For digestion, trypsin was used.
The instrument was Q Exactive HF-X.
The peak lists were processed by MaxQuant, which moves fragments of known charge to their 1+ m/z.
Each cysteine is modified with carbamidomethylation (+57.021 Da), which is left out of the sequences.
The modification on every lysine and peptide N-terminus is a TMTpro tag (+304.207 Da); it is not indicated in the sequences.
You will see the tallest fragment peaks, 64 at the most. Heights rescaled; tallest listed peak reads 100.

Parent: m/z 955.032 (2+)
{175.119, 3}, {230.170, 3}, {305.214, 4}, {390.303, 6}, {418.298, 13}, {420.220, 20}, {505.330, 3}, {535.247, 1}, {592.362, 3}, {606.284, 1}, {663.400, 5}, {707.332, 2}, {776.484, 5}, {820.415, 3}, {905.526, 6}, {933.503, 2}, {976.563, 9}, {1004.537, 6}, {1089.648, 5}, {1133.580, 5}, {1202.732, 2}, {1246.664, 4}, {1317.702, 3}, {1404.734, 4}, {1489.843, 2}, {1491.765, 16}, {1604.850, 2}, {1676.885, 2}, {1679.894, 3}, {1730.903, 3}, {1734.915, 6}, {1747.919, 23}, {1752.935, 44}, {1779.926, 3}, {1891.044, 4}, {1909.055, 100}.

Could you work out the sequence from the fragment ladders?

Precursor at m/z 955.032 and 2+, hence neutral mass 1908.049 Da.

y ions, from the C-terminus, starting at water plus a proton (19.018):
y1 175.119: +156.101 = R
y 420.220: +245.101 = a gap that fits M + N (order open)
y 535.247: +115.027 = D
y 606.284: +71.037 = A
y 707.332: +101.048 = T
y 820.415: +113.083 = L/I
y 933.503: +113.088 = L/I
y 1004.537: +71.034 = A
y 1133.580: +129.043 = E
y 1246.664: +113.084 = L/I
y 1317.702: +71.038 = A
y 1404.734: +87.032 = S
y 1491.765: +87.031 = S
The last y ion falls 417.29 short of MH+, which corresponds to L/I with the terminal +304.21

b ladder (N-terminus first), start = proton (1.007):
b1 418.298: +417.291 = L/I with the terminal +304.21
b2 505.330: +87.032 = S
b3 592.362: +87.032 = S
b4 663.400: +71.038 = A
b5 776.484: +113.084 = L/I
b6 905.526: +129.042 = E
b7 976.563: +71.037 = A
b8 1089.648: +113.085 = L/I
b9 1202.732: +113.084 = L/I
b 1489.843: +287.111 = a gap that fits T + W (order open)

Partial sequence: LSSALEALLTAD<gap 245.101>R. Leu and Ile weigh the same, so both are written L.

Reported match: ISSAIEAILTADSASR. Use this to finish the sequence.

The gap of 245.101 is SAS, calculated 245.101.
Peptide mass: 1908.049 Da (calculated).

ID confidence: 99%
Fragment annotation: y(1) = 175.119 | y(4) = 420.220 | y(5) = 535.247 | y(6) = 606.284 | y(7) = 707.332 | y(8) = 820.415 | y(9) = 933.503 | y(10) = 1004.537 | y(11) = 1133.580 | y(12) = 1246.664 | y(13) = 1317.702 | y(14) = 1404.734 | y(15) = 1491.765 | b(1) = 418.298 | b(2) = 505.330 | b(3) = 592.362 | b(4) = 663.400 | b(5) = 776.484 | b(6) = 905.526 | b(7) = 976.563 | b(8) = 1089.648 | b(9) = 1202.732 | b(12) = 1489.843 | a(1) = 390.303 | precursor = 1909.055 | tag ion = 305.214